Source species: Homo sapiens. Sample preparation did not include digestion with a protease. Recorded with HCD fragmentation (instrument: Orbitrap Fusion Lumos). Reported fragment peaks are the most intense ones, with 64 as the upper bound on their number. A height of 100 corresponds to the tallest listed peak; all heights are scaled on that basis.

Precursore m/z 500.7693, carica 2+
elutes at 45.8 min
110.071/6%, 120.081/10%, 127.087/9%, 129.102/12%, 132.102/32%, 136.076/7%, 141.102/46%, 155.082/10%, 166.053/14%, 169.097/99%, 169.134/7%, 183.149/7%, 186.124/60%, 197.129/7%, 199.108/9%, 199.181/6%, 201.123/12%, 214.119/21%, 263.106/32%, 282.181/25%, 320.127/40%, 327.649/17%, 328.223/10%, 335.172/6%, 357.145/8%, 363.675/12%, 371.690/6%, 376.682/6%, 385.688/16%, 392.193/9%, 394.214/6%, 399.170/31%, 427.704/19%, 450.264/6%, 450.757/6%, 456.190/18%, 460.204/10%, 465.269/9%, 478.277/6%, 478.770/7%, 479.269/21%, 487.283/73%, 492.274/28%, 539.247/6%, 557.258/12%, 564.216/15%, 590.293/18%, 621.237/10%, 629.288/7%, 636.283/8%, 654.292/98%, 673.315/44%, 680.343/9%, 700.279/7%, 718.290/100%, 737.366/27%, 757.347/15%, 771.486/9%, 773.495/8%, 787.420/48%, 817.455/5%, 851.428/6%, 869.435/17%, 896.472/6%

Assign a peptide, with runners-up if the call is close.
#1 NVDKDTPVL [highly likely, 90%]

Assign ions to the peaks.
132.102: y1, 186.124: a2, 214.119: b2, 328.223: y3, 376.682: b7-H2O 2+, 385.688: b7 2+, 394.214: y7 2+, 460.204: internal DKDT, 673.315: b6, 787.420: y7, 851.428: b8-H2O, 869.435: b8

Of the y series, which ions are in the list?
y1, y3 and y7.

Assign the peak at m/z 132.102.
What appears at m/z 132.102 is y1, namely the last residue (L), charge 1+.